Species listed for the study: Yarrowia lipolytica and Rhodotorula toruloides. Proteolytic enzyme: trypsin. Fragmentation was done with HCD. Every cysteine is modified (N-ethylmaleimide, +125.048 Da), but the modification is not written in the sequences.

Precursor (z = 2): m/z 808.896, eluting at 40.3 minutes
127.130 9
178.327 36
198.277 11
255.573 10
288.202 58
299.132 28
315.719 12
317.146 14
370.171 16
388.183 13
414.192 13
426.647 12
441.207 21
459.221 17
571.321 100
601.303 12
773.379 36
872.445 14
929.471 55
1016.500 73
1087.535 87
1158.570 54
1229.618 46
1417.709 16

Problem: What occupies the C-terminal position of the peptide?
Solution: Arginine, i.e. R.

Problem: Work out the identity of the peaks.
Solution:
571.321 y5
1087.535 y11
1016.500 y10
288.202 y2
929.471 y9
1158.570 y12
1229.618 y13
773.379 y7
299.132 b4-H2O
441.207 b6-H2O
459.221 b6
370.171 b5-H2O
317.146 b4
872.445 y8
388.183 b5

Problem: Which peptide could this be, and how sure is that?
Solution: ASSAAAAASGVSDPADIR (high)

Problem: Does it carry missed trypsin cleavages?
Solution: None.

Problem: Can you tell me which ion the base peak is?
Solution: m/z 571.321 is labelled y5, which refers to the last 5 residues (PADIR), charge 1+.